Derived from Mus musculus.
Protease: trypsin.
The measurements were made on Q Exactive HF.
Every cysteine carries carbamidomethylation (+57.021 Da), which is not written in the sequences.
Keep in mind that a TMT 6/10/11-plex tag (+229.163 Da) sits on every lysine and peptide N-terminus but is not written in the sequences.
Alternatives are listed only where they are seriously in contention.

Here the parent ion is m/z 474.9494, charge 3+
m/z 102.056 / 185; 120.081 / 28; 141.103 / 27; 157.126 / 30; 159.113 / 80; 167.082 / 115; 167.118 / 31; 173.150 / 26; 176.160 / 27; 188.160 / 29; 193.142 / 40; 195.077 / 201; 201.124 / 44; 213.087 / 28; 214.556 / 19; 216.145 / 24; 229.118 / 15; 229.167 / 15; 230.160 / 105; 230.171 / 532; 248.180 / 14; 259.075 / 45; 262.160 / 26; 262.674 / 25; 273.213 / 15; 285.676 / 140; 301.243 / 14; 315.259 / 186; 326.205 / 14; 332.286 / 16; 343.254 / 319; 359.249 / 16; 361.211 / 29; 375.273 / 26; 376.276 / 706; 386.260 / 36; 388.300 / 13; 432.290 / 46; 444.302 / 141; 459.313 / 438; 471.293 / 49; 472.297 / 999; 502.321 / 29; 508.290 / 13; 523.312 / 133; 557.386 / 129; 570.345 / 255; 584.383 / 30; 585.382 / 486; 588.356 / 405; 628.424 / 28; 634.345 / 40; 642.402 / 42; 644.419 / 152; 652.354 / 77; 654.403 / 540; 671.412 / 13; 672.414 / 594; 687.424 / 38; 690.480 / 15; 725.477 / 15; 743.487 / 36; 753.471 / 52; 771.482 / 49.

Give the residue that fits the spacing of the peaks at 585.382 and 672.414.
The gap is 87.032, which matches serine (S), residue mass 87.032.

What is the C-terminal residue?
It is lysine (K).

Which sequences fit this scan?
IELSVEM(+15.99)K (firm)

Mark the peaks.
376.28,y1
523.31,y2
262.16,y2²⁺
652.35,y3
343.25,b1
472.30,b2
585.38,b3
672.41,b4
771.48,b5
359.25,y1-NH3
459.31,y2-CH4SO
230.16,y2-CH4SO²⁺
588.36,y3-CH4SO
634.35,y3-H2O
687.42,y4-CH4SO
654.40,b4-H2O
753.47,b5-H2O
315.26,a1
444.30,a2
557.39,a3
644.42,a4
743.49,a5
201.12,int. LS
229.12,int. VE
102.06,immonium E
230.17,whole tag

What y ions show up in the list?
y1, y2 and y3.

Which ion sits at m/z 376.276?
The peak at m/z 376.276 is y1: the last residue (K), charge 1+.

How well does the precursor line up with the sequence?
Referenced to the computed m/z of 474.9475, the error is +4.1 ppm.